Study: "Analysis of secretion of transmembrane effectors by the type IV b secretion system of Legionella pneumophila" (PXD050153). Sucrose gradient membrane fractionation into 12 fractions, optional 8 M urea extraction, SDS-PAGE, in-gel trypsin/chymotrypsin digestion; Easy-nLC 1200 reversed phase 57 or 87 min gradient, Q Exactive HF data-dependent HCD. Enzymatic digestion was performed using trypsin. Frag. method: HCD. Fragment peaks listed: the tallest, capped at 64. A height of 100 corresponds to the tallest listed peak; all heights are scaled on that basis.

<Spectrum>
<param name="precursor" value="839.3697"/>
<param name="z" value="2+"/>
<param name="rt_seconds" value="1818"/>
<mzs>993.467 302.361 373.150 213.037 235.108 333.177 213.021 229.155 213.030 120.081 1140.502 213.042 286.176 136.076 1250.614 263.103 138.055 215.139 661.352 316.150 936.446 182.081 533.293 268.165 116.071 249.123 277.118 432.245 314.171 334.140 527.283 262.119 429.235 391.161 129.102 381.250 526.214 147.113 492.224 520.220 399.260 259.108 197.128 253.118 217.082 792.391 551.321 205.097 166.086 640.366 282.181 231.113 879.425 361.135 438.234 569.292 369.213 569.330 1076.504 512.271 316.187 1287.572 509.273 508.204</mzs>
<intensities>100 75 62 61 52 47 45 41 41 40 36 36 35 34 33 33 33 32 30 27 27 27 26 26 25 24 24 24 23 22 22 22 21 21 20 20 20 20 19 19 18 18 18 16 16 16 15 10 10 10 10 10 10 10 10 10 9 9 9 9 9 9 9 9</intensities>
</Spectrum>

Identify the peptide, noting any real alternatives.
EFNFM[+15.9949]GGSMGATVGEK (99%)

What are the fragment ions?
120.081,Imm-F
129.102,y1-18
147.113,y1
249.123,a2
259.108,b2-18
277.118,b2
316.150,y3-17
333.177,y3
373.150,b3-18
391.161,b3
432.245,y4
520.220,b4-18
533.293,y5
661.352,y7
792.391,y8
879.425,y9
936.446,y10
993.467,y11
1076.504,y12-64
1140.502,y12
1287.572,y13

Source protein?
Acetyl-coenzyme A carboxylase carboxyl transferase subunit beta (accD, A0A129BID4), residues 129 to 144.

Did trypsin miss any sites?
Zero missed sites.

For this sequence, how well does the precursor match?
Calculated m/z: 839.3660; error: +4.4 ppm.